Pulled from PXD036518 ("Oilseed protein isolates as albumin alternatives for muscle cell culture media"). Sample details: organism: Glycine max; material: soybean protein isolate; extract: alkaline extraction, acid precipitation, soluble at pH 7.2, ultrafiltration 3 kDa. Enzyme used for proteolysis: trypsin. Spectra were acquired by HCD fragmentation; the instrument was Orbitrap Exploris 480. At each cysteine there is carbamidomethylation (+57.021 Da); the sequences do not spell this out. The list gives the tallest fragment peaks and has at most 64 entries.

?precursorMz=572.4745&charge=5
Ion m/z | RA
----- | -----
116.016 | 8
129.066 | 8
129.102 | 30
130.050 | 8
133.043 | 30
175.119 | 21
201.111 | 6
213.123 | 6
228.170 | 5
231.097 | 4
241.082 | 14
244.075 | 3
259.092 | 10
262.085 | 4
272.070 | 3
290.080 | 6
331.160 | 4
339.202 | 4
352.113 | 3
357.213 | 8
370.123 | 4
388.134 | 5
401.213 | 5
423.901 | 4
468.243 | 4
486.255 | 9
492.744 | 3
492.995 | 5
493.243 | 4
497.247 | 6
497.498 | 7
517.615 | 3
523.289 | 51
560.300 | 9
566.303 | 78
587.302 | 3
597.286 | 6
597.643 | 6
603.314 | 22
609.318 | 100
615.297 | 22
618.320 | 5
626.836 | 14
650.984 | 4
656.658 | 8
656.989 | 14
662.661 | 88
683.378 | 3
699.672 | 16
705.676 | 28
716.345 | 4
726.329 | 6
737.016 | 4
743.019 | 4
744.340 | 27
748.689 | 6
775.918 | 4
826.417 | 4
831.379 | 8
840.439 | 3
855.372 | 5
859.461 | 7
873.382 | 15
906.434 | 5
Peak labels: 609.318 = y_15+++, 662.661 = y_16+++, 566.303 = y_14+++, 523.289 = y_13+++, 133.043 = imm. C(cam), 705.676 = y_17+++, 744.340 = b_6, 615.297 = b_5, 175.119 = y_1, 873.382 = b_7, 626.836 = y_10-NH3++, 241.082 = internal EE-H2O, 259.092 = internal EE, 486.255 = b_4, 357.213 = b_3, 597.286 = b_5-H2O, 748.689 = y_18+++, 201.111 = y_3++, 726.329 = b_6-H2O, 290.080 = internal EC, 855.372 = b_7-H2O, 401.213 = y_3, 388.134 = internal EEE, 228.170 = b_2, 775.918 = y_13-NH3++, 468.243 = b_4-H2O, 339.202 = b_3-H2O, 262.085 = internal EC-CO, 231.097 = internal EE-CO, 370.123 = internal EEE-H2O, 716.345 = a_6, 423.901 = y_10+++, 587.302 = a_5, 840.439 = y_14-NH3++, 683.378 = y_11-NH3++, 272.070 = internal EC-H2O
Putative peptide: KVEEEEECEEGQIPRPRPQHPER [confident]
Precursor mass error: -1.8 ppm
Backbone bonds with an ion: 12 of 22
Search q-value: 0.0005
Cleavage: one end was not made by the enzyme
Residues whose order the peaks leave open: K1-V2, G11-I13, P14-H20, P21-E22